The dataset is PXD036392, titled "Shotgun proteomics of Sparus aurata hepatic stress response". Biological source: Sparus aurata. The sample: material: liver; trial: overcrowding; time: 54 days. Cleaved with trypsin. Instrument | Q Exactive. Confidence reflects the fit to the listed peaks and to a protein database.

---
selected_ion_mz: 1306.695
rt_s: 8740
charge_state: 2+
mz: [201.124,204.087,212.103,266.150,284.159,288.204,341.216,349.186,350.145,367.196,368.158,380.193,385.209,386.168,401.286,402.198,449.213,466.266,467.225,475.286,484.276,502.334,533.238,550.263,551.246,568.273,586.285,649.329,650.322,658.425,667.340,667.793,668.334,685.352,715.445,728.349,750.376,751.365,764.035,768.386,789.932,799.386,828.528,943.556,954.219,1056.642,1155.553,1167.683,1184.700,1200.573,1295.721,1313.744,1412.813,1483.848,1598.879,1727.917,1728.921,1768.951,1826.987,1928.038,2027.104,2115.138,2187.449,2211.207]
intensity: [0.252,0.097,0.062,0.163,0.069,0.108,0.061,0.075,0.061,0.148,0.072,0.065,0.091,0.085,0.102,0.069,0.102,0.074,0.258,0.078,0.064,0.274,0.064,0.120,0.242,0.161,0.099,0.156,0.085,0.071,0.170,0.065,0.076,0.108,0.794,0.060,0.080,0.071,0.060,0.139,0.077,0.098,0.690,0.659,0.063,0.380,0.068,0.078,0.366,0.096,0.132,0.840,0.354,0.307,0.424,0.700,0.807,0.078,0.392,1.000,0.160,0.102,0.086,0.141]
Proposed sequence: TVSNPSVTVEDAVEQIDIGGVTLLR (confidence 99%)
Elemental formula: C112H190N30O41
Calculated mass: 2611.3705 Da
Backbone bonds with an ion: 19 of 24
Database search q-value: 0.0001
Taxon: Sparus aurata
Order not fixed by the main ion series: T1-V2, S3-N4, P5-S6, G20-V21, L24-R25
Peak identities: 288.20: y_2 +LR, 401.29: y_3 +L, 502.33: y_4 +T, 658.43: y_6 +GV, 715.45: y_7 +G, 828.53: y_8 +I, 943.56: y_9 +D, 1056.64: y_10 +I, 1184.70: y_11 +Q, 1313.74: y_12 +E, 1412.81: y_13 +V, 1483.85: y_14 +A, 1598.88: y_15 +D, 1727.92: y_16 +E, 1826.99: y_17 +V, 1928.04: y_18 +T, 2027.10: y_19 +V, 2211.21: y_21 +PS, 201.12: b_2 +TV, 402.20: b_4 +SN, 586.29: b_6 +PS, 685.35: b_7 +V, 1200.57: b_12, 1167.68: y_11-NH3, 1295.72: y_12-H2O, 568.27: b_6-H2O, 667.34: b_7-H2O, 768.39: b_8-H2O, 212.10: int(NP), 266.15: int(PSV-H2O), 284.16: int(PSV), 385.21: int(PSVT), 386.17: int(SNPS), 484.28: int(PSVTV), 1728.92: y_16 isotope